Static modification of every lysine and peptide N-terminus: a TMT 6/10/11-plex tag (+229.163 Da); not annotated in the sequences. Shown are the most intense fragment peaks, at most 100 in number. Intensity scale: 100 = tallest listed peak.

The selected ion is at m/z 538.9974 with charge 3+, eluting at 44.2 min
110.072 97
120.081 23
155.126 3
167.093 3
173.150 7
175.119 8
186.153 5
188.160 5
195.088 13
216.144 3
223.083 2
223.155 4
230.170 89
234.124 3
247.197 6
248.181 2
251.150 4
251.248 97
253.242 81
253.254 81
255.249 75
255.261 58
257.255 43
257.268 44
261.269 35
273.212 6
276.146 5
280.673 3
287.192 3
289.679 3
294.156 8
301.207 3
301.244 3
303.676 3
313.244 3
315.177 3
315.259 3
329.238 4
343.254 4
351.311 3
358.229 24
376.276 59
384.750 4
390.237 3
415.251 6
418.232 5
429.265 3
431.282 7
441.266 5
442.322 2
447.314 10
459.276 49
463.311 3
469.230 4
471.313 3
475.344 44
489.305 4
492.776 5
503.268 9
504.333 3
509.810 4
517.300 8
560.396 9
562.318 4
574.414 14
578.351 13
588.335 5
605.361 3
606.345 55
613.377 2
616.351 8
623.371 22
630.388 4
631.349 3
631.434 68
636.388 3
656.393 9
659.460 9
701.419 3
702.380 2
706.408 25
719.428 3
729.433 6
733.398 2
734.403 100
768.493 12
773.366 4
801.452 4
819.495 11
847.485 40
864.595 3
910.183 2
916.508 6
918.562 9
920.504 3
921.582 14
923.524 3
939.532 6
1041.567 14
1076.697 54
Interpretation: QTFQLHGVVK (99%)
Measured neutral mass: 1613.970 Da
Order not fixed by the main ion series: none
Marked peaks:
376.276  y1 +K
475.344  y2 +V
574.414  y3 +V
631.434  y4 +G
768.493  y5 +H
384.750  y5++
358.229  b1 +Q
459.276  b2 +T
606.345  b3 +F
734.403  b4 +Q
847.485  b5 +L
492.776  b6++ +H
1041.567  b7 +G
441.266  b2-H2O
588.335  b3-H2O
431.282  a2
578.351  a3
706.408  a4
819.495  a5
294.156  internal-HGV
110.072  imm(H)
120.081  imm(F)
230.170  intact tag

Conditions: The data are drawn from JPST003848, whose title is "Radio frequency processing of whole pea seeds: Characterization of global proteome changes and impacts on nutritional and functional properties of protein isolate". The specimen is from Lathyrus oleraceus subsp. oleraceus. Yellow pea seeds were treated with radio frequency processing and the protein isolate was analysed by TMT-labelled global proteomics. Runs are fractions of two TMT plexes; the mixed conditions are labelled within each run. Digestion: trypsin. Acquired on Q Exactive.